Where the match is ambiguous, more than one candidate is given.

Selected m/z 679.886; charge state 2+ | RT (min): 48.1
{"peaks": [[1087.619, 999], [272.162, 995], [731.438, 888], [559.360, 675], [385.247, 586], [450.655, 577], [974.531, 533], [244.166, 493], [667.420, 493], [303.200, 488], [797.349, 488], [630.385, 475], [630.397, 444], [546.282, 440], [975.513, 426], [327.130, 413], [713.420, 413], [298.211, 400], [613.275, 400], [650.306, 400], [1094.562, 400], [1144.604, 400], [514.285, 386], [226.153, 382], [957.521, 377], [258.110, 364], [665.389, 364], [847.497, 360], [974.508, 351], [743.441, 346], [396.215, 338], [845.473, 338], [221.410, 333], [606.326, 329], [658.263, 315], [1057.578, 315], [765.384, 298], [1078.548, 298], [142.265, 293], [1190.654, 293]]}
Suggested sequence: (cam)-TLLENTAITIGR
Certainty: leaning, 70%
Alternative assignments: anything else [doubtful, 30%]
Ions assigned:
- y10, 1087.619
- b2, 272.162
- y5, 559.360
- b3, 385.247
- y9, 974.531
- a2, 244.166
- y6, 630.397
- b4, 514.285

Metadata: The sample under study is from Homo sapiens. Recorded for this sample: strain: FreeStyle 293-F; material: cells; treatment: glucagon (1-29); dose: 1 µM; time: 10 min. The digesting enzyme was trypsin.